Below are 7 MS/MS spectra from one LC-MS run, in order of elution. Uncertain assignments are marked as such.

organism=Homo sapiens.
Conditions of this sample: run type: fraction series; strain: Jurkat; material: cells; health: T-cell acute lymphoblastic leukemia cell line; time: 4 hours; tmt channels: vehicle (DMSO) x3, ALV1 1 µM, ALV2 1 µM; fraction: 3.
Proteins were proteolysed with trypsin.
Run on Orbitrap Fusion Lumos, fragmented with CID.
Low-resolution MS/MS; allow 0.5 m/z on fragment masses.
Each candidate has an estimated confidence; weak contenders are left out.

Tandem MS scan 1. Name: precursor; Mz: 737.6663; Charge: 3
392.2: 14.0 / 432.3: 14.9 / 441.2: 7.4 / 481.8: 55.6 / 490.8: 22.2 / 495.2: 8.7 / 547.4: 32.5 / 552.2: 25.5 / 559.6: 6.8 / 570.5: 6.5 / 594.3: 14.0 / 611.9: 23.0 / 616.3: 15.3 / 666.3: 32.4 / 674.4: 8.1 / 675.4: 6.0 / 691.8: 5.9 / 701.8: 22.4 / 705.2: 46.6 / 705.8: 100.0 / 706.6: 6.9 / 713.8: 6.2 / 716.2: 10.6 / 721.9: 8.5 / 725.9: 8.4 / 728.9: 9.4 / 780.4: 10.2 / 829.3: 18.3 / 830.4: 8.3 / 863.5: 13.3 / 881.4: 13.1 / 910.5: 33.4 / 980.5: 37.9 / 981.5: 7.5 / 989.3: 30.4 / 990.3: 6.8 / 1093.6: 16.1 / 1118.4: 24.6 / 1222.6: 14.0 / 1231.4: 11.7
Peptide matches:
#1 [+229.1629]-D[-18.0106]GPLGETVLEC[+57.0215]YNC[+57.0215]GC[+57.0215]R | fairly confident, 85%
Intensity explained: 67%
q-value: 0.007
Neutral mass: 2209.977 Da
Labelled peaks:
392.2: 14.0 "y3" / 432.3: 14.9 "unassigned" / 441.2: 7.4 "b7^2" / 481.8: 55.6 "b8-H2O^2" / 490.8: 22.2 "b8^2" / 495.2: 8.7 "y7^2" / 547.4: 32.5 "b9^2" / 552.2: 25.5 "y4" / 559.6: 6.8 "y8^2" / 570.5: 6.5 "unassigned" / 594.3: 14.0 "b4" / 611.9: 23.0 "b10^2" / 616.3: 15.3 "y9^2" / 666.3: 32.4 "y5" / 674.4: 8.1 "unassigned" / 675.4: 6.0 "unassigned" / 691.8: 5.9 "b11^2" / 701.8: 22.4 "unassigned" / 705.2: 46.6 "unassigned" / 705.8: 100.0 "unassigned" / 706.6: 6.9 "unassigned" / 713.8: 6.2 "unassigned" / 716.2: 10.6 "y11^2" / 721.9: 8.5 "unassigned" / 725.9: 8.4 "unassigned" / 728.9: 9.4 "unassigned" / 780.4: 10.2 "b6" / 829.3: 18.3 "y6" / 830.4: 8.3 "unassigned" / 863.5: 13.3 "b7-H2O" / 881.4: 13.1 "b7" / 910.5: 33.4 "b14^2" / 980.5: 37.9 "b8" / 981.5: 7.5 "b8+i" / 989.3: 30.4 "y7" / 990.3: 6.8 "y7+i" / 1093.6: 16.1 "b9" / 1118.4: 24.6 "y8" / 1222.6: 14.0 "b10" / 1231.4: 11.7 "y9"

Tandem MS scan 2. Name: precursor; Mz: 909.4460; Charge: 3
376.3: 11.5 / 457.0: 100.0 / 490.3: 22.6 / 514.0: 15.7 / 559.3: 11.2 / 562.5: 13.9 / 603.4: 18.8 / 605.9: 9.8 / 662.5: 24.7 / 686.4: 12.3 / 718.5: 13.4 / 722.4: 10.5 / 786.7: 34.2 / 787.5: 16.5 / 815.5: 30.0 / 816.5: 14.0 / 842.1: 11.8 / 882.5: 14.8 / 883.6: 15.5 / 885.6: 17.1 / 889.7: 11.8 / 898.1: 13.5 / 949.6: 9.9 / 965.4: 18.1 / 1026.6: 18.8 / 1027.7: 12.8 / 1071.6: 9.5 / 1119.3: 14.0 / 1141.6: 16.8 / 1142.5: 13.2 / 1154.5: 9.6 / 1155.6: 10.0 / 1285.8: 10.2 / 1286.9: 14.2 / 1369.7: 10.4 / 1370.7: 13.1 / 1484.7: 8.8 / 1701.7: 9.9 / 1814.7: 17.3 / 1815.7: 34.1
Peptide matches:
#1 [+229.1629]-SLEYC[+57.0215]STAS[+27.9949]IDSENPPDLNK[+229.1629] | tentative, 60%
#2 [+229.1629]-SLEYC[+57.0215]S[+27.9949]TASIDSENPPDLNK[+229.1629] | doubtful, 15%
#3 [+229.1629]-SLEYC[+57.0215]ST[+27.9949]ASIDSENPPDLNK[+229.1629] | doubtful, 5%
Same sequence; the site is what is uncertain.
Neutral mass: 2725.316 Da
Labelled peaks for the leading candidate:
376.3: 11.5 "y1" / 457.0: 100.0 "y6^2" / 490.3: 22.6 "y2" / 514.0: 15.7 "y7^2" / 559.3: 11.2 "b3" / 562.5: 13.9 "unassigned" / 603.4: 18.8 "y3" / 605.9: 9.8 "unassigned" / 662.5: 24.7 "unassigned" / 686.4: 12.3 "unassigned" / 718.5: 13.4 "y4" / 722.4: 10.5 "b4" / 786.7: 34.2 "b12^2" / 787.5: 16.5 "unassigned" / 815.5: 30.0 "y5" / 816.5: 14.0 "y5+i" / 842.1: 11.8 "b13-H2O^2" / 882.5: 14.8 "b5" / 883.6: 15.5 "unassigned" / 885.6: 17.1 "unassigned" / 889.7: 11.8 "unassigned" / 898.1: 13.5 "unassigned" / 949.6: 9.9 "unassigned" / 965.4: 18.1 "unassigned" / 1026.6: 18.8 "y7" / 1027.7: 12.8 "y7+i" / 1071.6: 9.5 "unassigned" / 1119.3: 14.0 "b18^2" / 1141.6: 16.8 "b8" / 1142.5: 13.2 "b8+i" / 1154.5: 9.6 "unassigned" / 1155.6: 10.0 "y8" / 1285.8: 10.2 "unassigned" / 1286.9: 14.2 "unassigned" / 1369.7: 10.4 "b10" / 1370.7: 13.1 "unassigned" / 1484.7: 8.8 "b11" / 1701.7: 9.9 "unassigned" / 1814.7: 17.3 "b14" / 1815.7: 34.1 "unassigned"

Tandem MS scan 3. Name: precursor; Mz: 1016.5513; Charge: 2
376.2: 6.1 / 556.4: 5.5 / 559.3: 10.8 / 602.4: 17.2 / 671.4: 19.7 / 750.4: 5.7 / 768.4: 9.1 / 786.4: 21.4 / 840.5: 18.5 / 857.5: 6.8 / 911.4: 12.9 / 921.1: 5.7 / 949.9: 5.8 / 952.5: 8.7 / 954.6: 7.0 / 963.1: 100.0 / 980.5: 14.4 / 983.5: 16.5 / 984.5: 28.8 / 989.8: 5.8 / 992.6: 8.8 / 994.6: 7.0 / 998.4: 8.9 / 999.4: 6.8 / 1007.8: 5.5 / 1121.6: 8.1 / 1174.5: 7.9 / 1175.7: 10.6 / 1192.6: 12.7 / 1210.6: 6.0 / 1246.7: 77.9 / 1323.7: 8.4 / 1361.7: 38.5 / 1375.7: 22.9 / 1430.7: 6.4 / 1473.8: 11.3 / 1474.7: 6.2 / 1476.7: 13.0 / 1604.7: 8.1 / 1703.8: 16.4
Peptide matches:
#1 [+229.1629]-VVQN[+0.9840]DAYTAPALPSSIR | confident, 99%
Intensity explained: 54%
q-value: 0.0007
Neutral mass: 2031.088 Da
Labelled peaks:
376.2: 6.1 "unassigned" / 556.4: 5.5 "b3" / 559.3: 10.8 "y5" / 602.4: 17.2 "unassigned" / 671.4: 19.7 "b4" / 750.4: 5.7 "unassigned" / 768.4: 9.1 "b5-H2O" / 786.4: 21.4 "b5" / 840.5: 18.5 "y8" / 857.5: 6.8 "b6" / 911.4: 12.9 "y9" / 921.1: 5.7 "unassigned" / 949.9: 5.8 "unassigned" / 952.5: 8.7 "unassigned" / 954.6: 7.0 "unassigned" / 963.1: 100.0 "unassigned" / 980.5: 14.4 "unassigned" / 983.5: 16.5 "unassigned" / 984.5: 28.8 "unassigned" / 989.8: 5.8 "unassigned" / 992.6: 8.8 "a7" / 994.6: 7.0 "y10-H2O" / 998.4: 8.9 "unassigned" / 999.4: 6.8 "unassigned" / 1007.8: 5.5 "unassigned" / 1121.6: 8.1 "b8" / 1174.5: 7.9 "b9-H2O" / 1175.7: 10.6 "y11" / 1192.6: 12.7 "b9" / 1210.6: 6.0 "unassigned" / 1246.7: 77.9 "y12" / 1323.7: 8.4 "unassigned" / 1361.7: 38.5 "y13" / 1375.7: 22.9 "unassigned" / 1430.7: 6.4 "unassigned" / 1473.8: 11.3 "b12" / 1474.7: 6.2 "b12+i" / 1476.7: 13.0 "y14" / 1604.7: 8.1 "y15" / 1703.8: 16.4 "y16"

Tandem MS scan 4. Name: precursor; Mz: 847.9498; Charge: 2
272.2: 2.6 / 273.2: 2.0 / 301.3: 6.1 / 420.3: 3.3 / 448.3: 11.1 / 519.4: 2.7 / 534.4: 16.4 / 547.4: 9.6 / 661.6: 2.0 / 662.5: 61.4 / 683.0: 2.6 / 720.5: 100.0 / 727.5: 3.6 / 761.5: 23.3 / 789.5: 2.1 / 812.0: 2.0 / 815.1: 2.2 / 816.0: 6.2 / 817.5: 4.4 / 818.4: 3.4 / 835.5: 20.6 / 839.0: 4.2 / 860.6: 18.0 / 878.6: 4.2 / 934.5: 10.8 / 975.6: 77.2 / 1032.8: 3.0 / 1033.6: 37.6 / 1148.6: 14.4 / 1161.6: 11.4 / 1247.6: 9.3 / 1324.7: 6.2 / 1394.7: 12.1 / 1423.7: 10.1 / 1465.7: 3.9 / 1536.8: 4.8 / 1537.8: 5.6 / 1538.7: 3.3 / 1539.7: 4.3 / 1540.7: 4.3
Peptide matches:
#1 [+229.1629]-AFVDVVN[+0.9840]GEYVPR | confident, 99%
Intensity explained: 89%
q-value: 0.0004
Neutral mass: 1693.885 Da
Labelled peaks:
272.2: 2.6 "y2" / 273.2: 2.0 "unassigned" / 301.3: 6.1 "b1" / 420.3: 3.3 "a2" / 448.3: 11.1 "b2" / 519.4: 2.7 "a3" / 534.4: 16.4 "y4" / 547.4: 9.6 "b3" / 661.6: 2.0 "unassigned" / 662.5: 61.4 "b4" / 683.0: 2.6 "unassigned" / 720.5: 100.0 "y6" / 727.5: 3.6 "unassigned" / 761.5: 23.3 "b5" / 789.5: 2.1 "unassigned" / 812.0: 2.0 "unassigned" / 815.1: 2.2 "unassigned" / 816.0: 6.2 "unassigned" / 817.5: 4.4 "y7-H2O" / 818.4: 3.4 "unassigned" / 835.5: 20.6 "y7" / 839.0: 4.2 "precursor-H2O^2" / 860.6: 18.0 "b6" / 878.6: 4.2 "unassigned" / 934.5: 10.8 "y8" / 975.6: 77.2 "b7" / 1032.8: 3.0 "b8" / 1033.6: 37.6 "y9" / 1148.6: 14.4 "y10" / 1161.6: 11.4 "b9" / 1247.6: 9.3 "y11" / 1324.7: 6.2 "b10" / 1394.7: 12.1 "y12" / 1423.7: 10.1 "b11" / 1465.7: 3.9 "unassigned" / 1536.8: 4.8 "unassigned" / 1537.8: 5.6 "unassigned" / 1538.7: 3.3 "unassigned" / 1539.7: 4.3 "unassigned" / 1540.7: 4.3 "unassigned"

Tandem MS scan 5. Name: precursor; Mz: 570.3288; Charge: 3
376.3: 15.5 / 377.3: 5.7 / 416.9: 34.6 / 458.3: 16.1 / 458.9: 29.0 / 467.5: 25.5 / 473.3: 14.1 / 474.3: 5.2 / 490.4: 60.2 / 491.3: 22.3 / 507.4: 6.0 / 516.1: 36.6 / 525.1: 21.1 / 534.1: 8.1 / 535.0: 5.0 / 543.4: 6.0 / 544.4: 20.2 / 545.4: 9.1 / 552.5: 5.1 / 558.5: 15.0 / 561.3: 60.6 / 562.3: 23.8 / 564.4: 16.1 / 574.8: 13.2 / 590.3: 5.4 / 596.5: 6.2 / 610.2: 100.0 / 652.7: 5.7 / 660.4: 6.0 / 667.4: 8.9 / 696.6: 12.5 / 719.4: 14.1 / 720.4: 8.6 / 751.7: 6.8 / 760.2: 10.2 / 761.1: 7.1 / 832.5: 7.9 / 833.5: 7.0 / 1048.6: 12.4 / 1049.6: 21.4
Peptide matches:
#1 [+229.1629]-NFVELTDVANK[+229.1629] as its M+1 isotope | confident, 99%
Intensity explained: 75%
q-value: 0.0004
Neutral mass: 1707.965 Da (M+1 peak)
Labelled peaks:
376.3: 15.5 "y1" / 377.3: 5.7 "y1+i" / 416.9: 34.6 "b5^2" / 458.3: 16.1 "b6-H2O^2" / 458.9: 29.0 "unassigned" / 467.5: 25.5 "b6^2" / 473.3: 14.1 "b2-H2O or y2-NH3" / 474.3: 5.2 "unassigned" / 490.4: 60.2 "y2" / 491.3: 22.3 "unassigned" / 507.4: 6.0 "unassigned" / 516.1: 36.6 "b7-H2O^2" / 525.1: 21.1 "b7^2" / 534.1: 8.1 "unassigned" / 535.0: 5.0 "unassigned" / 543.4: 6.0 "y3-H2O" / 544.4: 20.2 "y3-NH3" / 545.4: 9.1 "y3-NH3+i" / 552.5: 5.1 "unassigned" / 558.5: 15.0 "unassigned" / 561.3: 60.6 "y3" / 562.3: 23.8 "y3+i" / 564.4: 16.1 "precursor-H2O^3" / 574.8: 13.2 "b8^2" / 590.3: 5.4 "b3" / 596.5: 6.2 "unassigned" / 610.2: 100.0 "b9^2" / 652.7: 5.7 "unassigned" / 660.4: 6.0 "y4" / 667.4: 8.9 "unassigned" / 696.6: 12.5 "unassigned" / 719.4: 14.1 "b4" / 720.4: 8.6 "b4+i" / 751.7: 6.8 "unassigned" / 760.2: 10.2 "unassigned" / 761.1: 7.1 "unassigned" / 832.5: 7.9 "b5" / 833.5: 7.0 "unassigned" / 1048.6: 12.4 "b7" / 1049.6: 21.4 "unassigned"

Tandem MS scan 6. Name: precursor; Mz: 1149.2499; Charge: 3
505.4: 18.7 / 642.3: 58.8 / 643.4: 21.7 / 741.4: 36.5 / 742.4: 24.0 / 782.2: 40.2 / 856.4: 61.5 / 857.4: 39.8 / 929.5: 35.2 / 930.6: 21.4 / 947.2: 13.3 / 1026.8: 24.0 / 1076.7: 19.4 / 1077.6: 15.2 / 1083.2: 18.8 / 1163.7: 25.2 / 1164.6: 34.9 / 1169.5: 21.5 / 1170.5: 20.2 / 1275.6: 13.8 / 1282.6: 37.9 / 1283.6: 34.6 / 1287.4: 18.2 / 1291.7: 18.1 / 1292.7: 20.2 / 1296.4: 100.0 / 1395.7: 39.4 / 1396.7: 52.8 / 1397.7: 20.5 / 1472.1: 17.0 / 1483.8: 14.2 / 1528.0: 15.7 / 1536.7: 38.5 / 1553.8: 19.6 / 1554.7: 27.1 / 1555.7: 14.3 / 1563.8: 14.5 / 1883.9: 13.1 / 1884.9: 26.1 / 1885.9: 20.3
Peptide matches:
#1 [+229.1629]-YYGQN[+0.9840]GQQILSASQDGTLQSFSTVHEK[+229.1629] | tentative, 60%
#2 [+229.1629]-YYGQ[+0.9840]NGQQILSASQDGTLQSFSTVHEK[+229.1629] | doubtful, 15%
Same sequence; the site is what is uncertain.
Neutral mass: 3444.728 Da
Labelled peaks for the leading candidate:
505.4: 18.7 "y2" / 642.3: 58.8 "y3" / 643.4: 21.7 "y3+i" / 741.4: 36.5 "b4 or y4" / 742.4: 24.0 "unassigned" / 782.2: 40.2 "y12^2" / 856.4: 61.5 "b5" / 857.4: 39.8 "b5+i" / 929.5: 35.2 "y6" / 930.6: 21.4 "y6+i" / 947.2: 13.3 "y15^2" / 1026.8: 24.0 "unassigned" / 1076.7: 19.4 "y7" / 1077.6: 15.2 "y7+i" / 1083.2: 18.8 "unassigned" / 1163.7: 25.2 "y8" / 1164.6: 34.9 "unassigned" / 1169.5: 21.5 "b8" / 1170.5: 20.2 "unassigned" / 1275.6: 13.8 "unassigned" / 1282.6: 37.9 "b9" / 1283.6: 34.6 "b9+i" / 1287.4: 18.2 "unassigned" / 1291.7: 18.1 "y9" / 1292.7: 20.2 "unassigned" / 1296.4: 100.0 "unassigned" / 1395.7: 39.4 "b10" / 1396.7: 52.8 "unassigned" / 1397.7: 20.5 "unassigned" / 1472.1: 17.0 "unassigned" / 1483.8: 14.2 "unassigned" / 1528.0: 15.7 "unassigned" / 1536.7: 38.5 "b12-NH3" / 1553.8: 19.6 "b12" / 1554.7: 27.1 "unassigned" / 1555.7: 14.3 "unassigned" / 1563.8: 14.5 "unassigned" / 1883.9: 13.1 "b15" / 1884.9: 26.1 "unassigned" / 1885.9: 20.3 "unassigned"

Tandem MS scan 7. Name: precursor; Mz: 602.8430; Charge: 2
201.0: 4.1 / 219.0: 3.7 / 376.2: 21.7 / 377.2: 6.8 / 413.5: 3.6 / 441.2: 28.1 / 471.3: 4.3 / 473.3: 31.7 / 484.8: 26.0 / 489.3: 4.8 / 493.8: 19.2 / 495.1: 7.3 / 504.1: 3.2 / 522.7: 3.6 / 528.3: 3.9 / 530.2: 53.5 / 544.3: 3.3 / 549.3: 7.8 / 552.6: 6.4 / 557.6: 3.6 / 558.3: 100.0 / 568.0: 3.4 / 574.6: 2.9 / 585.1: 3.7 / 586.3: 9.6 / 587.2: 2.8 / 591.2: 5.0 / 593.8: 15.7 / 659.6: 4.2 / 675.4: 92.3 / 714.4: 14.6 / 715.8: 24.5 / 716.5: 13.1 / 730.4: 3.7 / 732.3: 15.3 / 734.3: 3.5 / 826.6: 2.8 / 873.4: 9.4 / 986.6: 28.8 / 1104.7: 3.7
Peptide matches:
#1 [+229.1629]-QLGFPTLEA | confident, 99%
Intensity explained: 36%
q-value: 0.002
Neutral mass: 1203.671 Da
Labelled peaks:
201.0: 4.1 "y2-H2O" / 219.0: 3.7 "y2" / 376.2: 21.7 "unassigned" / 377.2: 6.8 "unassigned" / 413.5: 3.6 "unassigned" / 441.2: 28.1 "unassigned" / 471.3: 4.3 "b2" / 473.3: 31.7 "unassigned" / 484.8: 26.0 "unassigned" / 489.3: 4.8 "unassigned" / 493.8: 19.2 "unassigned" / 495.1: 7.3 "unassigned" / 504.1: 3.2 "unassigned" / 522.7: 3.6 "unassigned" / 528.3: 3.9 "b3" / 530.2: 53.5 "y5" / 544.3: 3.3 "unassigned" / 549.3: 7.8 "unassigned" / 552.6: 6.4 "unassigned" / 557.6: 3.6 "unassigned" / 558.3: 100.0 "unassigned" / 568.0: 3.4 "unassigned" / 574.6: 2.9 "unassigned" / 585.1: 3.7 "unassigned" / 586.3: 9.6 "unassigned" / 587.2: 2.8 "unassigned" / 591.2: 5.0 "unassigned" / 593.8: 15.7 "precursor-H2O^2" / 659.6: 4.2 "unassigned" / 675.4: 92.3 "b4" / 714.4: 14.6 "unassigned" / 715.8: 24.5 "unassigned" / 716.5: 13.1 "unassigned" / 730.4: 3.7 "unassigned" / 732.3: 15.3 "unassigned" / 734.3: 3.5 "y7" / 826.6: 2.8 "unassigned" / 873.4: 9.4 "b6" / 986.6: 28.8 "b7" / 1104.7: 3.7 "unassigned"